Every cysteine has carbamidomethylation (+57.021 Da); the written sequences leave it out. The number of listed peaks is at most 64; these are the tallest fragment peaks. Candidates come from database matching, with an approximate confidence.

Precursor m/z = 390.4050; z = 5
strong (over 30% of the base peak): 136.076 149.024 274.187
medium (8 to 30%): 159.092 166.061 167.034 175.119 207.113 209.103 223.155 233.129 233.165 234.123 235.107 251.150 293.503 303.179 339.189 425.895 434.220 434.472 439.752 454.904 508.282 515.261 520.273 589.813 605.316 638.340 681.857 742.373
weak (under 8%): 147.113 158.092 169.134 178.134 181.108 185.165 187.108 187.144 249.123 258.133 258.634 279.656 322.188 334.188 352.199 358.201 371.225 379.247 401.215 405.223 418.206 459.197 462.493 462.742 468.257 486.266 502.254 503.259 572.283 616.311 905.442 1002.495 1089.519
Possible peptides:
1. TLHAYSPYHHVRPDVR, probability 0.99
Molecular formula: C88H130N28O23; Calculated monoisotopic mass: 1946.9864 Da; Error: +1.2 ppm; Share of listed intensity explained: 53%; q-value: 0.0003; Source protein: prolyl oligopeptidase (pep, Q1DAS8); Organism: Myxococcus xanthus; Order not fixed by the main ion series: T1-H3, A4-Y5, V11-R12, P13-D14
Assignments: 175.12 -> y1, 274.19 -> y2, 486.27 -> y4, 371.23 -> y6²⁺, 439.75 -> y7²⁺, 293.50 -> y7³⁺, 508.28 -> y8²⁺, 339.19 -> y8³⁺, 589.81 -> y9²⁺, 638.34 -> y10²⁺, 425.90 -> y10³⁺, 681.86 -> y11²⁺, 454.90 -> y11³⁺, 352.20 -> b3, 158.09 -> y1-NH3, 468.26 -> y4-H2O, 334.19 -> b3-H2O, 405.22 -> b4-H2O, 187.14 -> a2, 181.11 -> internal-HA-CO, 207.11 -> internal-AY-CO, 209.10 -> internal-HA, 223.16 -> internal-LH-CO, 235.11 -> internal-AY, 251.15 -> internal-LH, 322.19 -> internal-LHA, 459.20 -> internal-HAYS, 136.08 -> immonium Y

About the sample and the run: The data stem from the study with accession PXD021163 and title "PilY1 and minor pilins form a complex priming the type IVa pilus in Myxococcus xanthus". organism=Myxococcus xanthus DK 1622. Recorded for this sample: strain: DK1622 derivative. Peptides were generated by digestion with trypsin. Acquisition was done on Q Exactive.